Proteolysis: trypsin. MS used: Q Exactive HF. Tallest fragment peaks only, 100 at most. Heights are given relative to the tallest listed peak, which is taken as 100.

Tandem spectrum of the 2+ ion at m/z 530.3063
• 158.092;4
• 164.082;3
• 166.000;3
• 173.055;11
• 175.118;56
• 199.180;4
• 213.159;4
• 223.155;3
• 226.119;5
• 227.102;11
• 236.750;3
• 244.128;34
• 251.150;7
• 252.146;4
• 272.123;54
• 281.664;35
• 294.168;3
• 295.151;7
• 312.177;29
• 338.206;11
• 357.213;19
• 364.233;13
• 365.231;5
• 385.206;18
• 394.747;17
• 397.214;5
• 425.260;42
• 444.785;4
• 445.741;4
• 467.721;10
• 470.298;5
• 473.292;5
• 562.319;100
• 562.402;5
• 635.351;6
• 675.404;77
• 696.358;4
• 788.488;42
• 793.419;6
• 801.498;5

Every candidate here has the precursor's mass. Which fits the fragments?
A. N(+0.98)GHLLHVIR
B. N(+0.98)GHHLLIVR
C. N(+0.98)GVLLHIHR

C fits best. Ion types: b and y; matched: 2 for A, 2 for B and 13 for C.

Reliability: 95%
Fragment annotation: 158.092 -> y1-NH3, 173.055 -> b2, 175.118 -> y1, 213.159 -> int. VL, 223.155 -> int. LH-CO, 244.128 -> a3, 251.150 -> int. LH, 272.123 -> b3, 281.664 -> y4++, 294.168 -> y2-H2O, 295.151 -> y2-NH3, 312.177 -> y2, 338.206 -> y5++, 357.213 -> a4, 364.233 -> int. LLH, 385.206 -> b4, 394.747 -> y6++, 425.260 -> y3, 562.319 -> y4, 635.351 -> b6, 675.404 -> y5, 788.488 -> y6